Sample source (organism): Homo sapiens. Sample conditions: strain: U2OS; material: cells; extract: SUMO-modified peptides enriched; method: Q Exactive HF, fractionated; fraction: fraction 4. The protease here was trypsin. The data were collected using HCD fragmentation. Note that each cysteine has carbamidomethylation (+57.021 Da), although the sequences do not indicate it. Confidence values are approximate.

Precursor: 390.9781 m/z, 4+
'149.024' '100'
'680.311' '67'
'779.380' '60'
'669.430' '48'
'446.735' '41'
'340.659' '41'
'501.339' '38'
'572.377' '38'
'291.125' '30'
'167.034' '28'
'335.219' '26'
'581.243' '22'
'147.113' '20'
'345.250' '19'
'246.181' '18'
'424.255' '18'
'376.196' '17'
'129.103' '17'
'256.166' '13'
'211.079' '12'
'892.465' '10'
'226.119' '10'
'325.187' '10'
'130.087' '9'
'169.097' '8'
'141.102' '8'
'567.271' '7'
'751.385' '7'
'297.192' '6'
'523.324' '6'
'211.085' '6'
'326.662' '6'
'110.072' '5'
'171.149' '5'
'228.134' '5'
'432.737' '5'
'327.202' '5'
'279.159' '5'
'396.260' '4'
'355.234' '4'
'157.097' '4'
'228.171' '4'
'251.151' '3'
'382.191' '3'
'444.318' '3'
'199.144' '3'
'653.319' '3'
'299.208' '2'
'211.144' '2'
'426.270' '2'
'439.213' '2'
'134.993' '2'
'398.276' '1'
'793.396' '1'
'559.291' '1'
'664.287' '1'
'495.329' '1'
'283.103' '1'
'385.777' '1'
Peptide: HRDGDVVLPAGVVVK
Probability: 99%
Mods: none; Elemental formula: C69H117N21O20; Calculated monoisotopic mass: 1559.8784 Da; Explained intensity: 74%; Bonds covered: 10 of 14; Protein match: Smad nuclear-interacting protein 1 (SNIP1, Q8TAD8); Species: Homo sapiens
Annotated peaks: 147.11 (y1), 246.18 (y2), 345.25 (y3), 444.32 (y4), 501.34 (y5), 572.38 (y6), 669.43 (y7), 335.22 (y7++), 581.24 (b5), 291.13 (b5++), 680.31 (b6), 340.66 (b6++), 779.38 (b7), 892.47 (b8), 446.74 (b8++), 559.29 (b11++), 129.10 (y1-H2O), 130.09 (y1-NH3), 228.17 (y2-H2O), 751.39 (a7), 141.10 (int. PA-CO), 157.10 (int. GV), 169.10 (int. PA), 171.15 (int. VV-CO), 199.14 (int. VV), 211.14 (int. LP), 226.12 (int. PAG), 228.13 (int. AGV), 256.17 (int. GVV), 325.19 (int. PAGV), 327.20 (int. AGVV), 355.23 (int. GVVV), 424.26 (int. PAGVV), 523.32 (int. PAGVVV), 110.07 (immonium H)